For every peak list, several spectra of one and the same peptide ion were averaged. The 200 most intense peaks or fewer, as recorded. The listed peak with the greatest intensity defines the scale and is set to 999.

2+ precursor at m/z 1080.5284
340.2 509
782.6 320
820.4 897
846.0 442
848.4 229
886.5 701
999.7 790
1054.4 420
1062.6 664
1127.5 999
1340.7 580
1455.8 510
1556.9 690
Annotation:
886.5 y7
999.7 y8 +L
1127.5 y9 +Q
1340.7 y11 +VN
1455.8 y12 +D
1556.9 y13 +T
340.2 b3 +LPE
820.4 b7
Suggested sequence: LPEYTTDVNQLYDALYNK
Probability correct: 0.90
Also possible: n/a
Modified residues: none | Calculated monoisotopic mass: 2159.0423 Da | Share of listed intensity explained: 73% | Cleavages seen: 7 of 17 | Order not fixed by the main ion series: L1-E3, Y4-T5, V8-N9, Y12-K18

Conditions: The sample was obtained from Escherichia coli. Tandem mass spectra were obtained by HCD. Fragment m/z values are accurate only to about 0.5.